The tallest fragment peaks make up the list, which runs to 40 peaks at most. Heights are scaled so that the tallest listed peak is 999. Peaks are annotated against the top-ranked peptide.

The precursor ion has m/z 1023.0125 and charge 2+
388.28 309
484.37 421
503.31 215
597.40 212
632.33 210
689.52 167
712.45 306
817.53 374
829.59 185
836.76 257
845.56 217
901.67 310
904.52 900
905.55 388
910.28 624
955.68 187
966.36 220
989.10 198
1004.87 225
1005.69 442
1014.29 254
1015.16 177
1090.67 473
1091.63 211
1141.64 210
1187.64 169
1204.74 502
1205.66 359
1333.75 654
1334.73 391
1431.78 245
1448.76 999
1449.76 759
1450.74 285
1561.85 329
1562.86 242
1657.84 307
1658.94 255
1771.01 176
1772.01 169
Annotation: 388.28 y3, 503.31 y4, 689.52 y5, 817.53 y6, 904.52 y7, 1090.67 y8, 1204.74 y9, 1333.75 y10, 1448.76 y11, 1561.85 y12, 845.56 y13(2+), 910.28 y14(2+), 966.36 y15(2+), 484.37 b4, 597.40 b5, 712.45 b6, 955.68 b8, 1141.64 b9, 1657.84 b13, 829.59 b13(2+), 1771.01 b14, 1187.64 y9-NH3, 1431.78 y11-NH3, 836.76 y13-H2O(2+), 1014.29 prec-H2O(2+), 905.55 y7 isotope, 1091.63 y8 isotope, 1205.66 y9 isotope, 1334.73 y10 isotope, 1449.76 y11 isotope, 1562.86 y12 isotope, 1658.94 b13 isotope, 1772.01 b14 isotope
Candidate: ILEQIDENWSKE(+57.02)DLQK
Conf.: 0.50
Could also be: ILEQIDENWSK(+57.02)EDLQK, 0.15; ILEQIDENWSKED(+57.02)LQK, 0.10; anything else, 0.25
Positional isomers that this scan does not fully resolve.
Measured neutral mass: 2044.010 Da

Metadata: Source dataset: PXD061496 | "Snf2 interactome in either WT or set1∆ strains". The sample derives from Saccharomyces cerevisiae. The sample: material: Snf2-GFP affinity purification; extract: GFP nanobody pull-down, in-gel trypsin digest. The peptides come from proteins digested with trypsin. The mass spectrometer used for acquisition was Orbitrap Fusion. Low-resolution MS/MS; allow 0.5 m/z on fragment masses.